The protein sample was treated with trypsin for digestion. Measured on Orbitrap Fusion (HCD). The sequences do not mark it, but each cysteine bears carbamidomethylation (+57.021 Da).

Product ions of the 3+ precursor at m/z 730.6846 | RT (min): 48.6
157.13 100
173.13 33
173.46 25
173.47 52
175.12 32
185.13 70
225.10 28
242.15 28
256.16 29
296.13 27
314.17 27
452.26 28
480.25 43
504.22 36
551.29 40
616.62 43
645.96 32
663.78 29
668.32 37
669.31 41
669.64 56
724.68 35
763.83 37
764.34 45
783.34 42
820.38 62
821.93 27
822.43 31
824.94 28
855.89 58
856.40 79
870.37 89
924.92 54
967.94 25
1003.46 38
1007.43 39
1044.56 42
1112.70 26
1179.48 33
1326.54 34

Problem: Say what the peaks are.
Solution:
157.13: a_2
175.12: y_1
185.13: b_2
225.10: internal SH
256.16: b_3
296.13: internal ASH
452.26: a_5
480.25: b_5
504.22: y_8^2+
551.29: b_6
663.78: y_11^2+
668.32: y_5
669.31: y_18^3+
669.64: y_18^3+ isotope
724.68: prec-H2O^3+
763.83: y_13^2+
764.34: y_13^2+ isotope
783.34: y_6
820.38: y_14^2+
855.89: y_15^2+
856.40: y_15^2+ isotope
870.37: y_7
967.94: y_17^2+
1003.46: y_18^2+
1007.43: y_8
1179.48: y_10
1326.54: y_11

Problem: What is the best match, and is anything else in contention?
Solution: AIASHALSIFGDHSDVYACR
Estimated confidence: 0.99